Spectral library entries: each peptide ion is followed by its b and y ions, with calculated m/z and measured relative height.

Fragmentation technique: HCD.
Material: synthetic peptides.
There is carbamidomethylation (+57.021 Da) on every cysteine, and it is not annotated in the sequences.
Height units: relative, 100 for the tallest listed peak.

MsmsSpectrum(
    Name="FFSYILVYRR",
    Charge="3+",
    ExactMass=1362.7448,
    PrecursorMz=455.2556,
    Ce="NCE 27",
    peakList={175.119: (3, "y1"), 295.144: (4, "b2"), 297.180: (1, "y4²⁺"), 331.220: (1, "y2"), 353.722: (1, "y5²⁺"), 382.176: (1, "b3"), 410.264: (2, "y6²⁺"), 491.795: (7, "y7²⁺"), 494.283: (1, "y3"), 535.311: (100, "y8²⁺"), 593.352: (1, "y4"), 608.846: (42, "y9²⁺"), 706.436: (1, "y5"), 819.520: (1, "y6")}
)

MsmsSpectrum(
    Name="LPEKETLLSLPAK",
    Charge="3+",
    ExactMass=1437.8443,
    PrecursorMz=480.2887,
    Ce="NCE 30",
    peakList={147.113: (16, "y1"), 158.105: (1, "y3²⁺"), 211.144: (5, "b2"), 214.647: (1, "y4²⁺"), 218.150: (6, "y2"), 314.705: (4, "y6²⁺"), 315.203: (100, "y3"), 340.187: (2, "b3"), 349.690: (6, "b6²⁺"), 406.232: (6, "b7²⁺"), 428.287: (14, "y4"), 462.774: (1, "b8²⁺"), 468.282: (2, "b4"), 506.290: (1, "b9²⁺"), 515.319: (60, "y5"), 550.340: (12, "y10²⁺"), 597.324: (5, "b5"), 614.861: (6, "y11²⁺"), 628.403: (40, "y6"), 663.387: (55, "y12²⁺"), 698.372: (19, "b6"), 741.487: (7, "y7"), 811.456: (20, "b7"), 842.535: (8, "y8"), 924.540: (1, "b8"), 971.577: (12, "y9"), 1011.572: (6, "b9"), 1099.672: (6, "y10"), 1124.656: (1, "b10"), 1228.715: (1, "y11")}
)

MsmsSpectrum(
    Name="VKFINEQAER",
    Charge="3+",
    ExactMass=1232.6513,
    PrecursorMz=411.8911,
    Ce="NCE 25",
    peakList={175.119: (36, "y1"), 188.103: (2, "y3²⁺"), 228.171: (11, "b2"), 252.132: (3, "y4²⁺"), 301.687: (3, "b5²⁺"), 304.162: (29, "y2"), 316.654: (1, "y5²⁺"), 366.208: (11, "b6²⁺"), 373.675: (4, "y6²⁺"), 375.199: (100, "y3"), 375.239: (6, "b3"), 430.237: (1, "b7²⁺"), 488.323: (7, "b4"), 503.257: (43, "y4"), 503.751: (2, "y8²⁺"), 567.799: (29, "y9²⁺"), 602.366: (5, "b5"), 632.300: (18, "y5"), 731.409: (7, "b6"), 746.343: (13, "y6"), 859.427: (3, "y7"), 1006.495: (2, "y8")}
)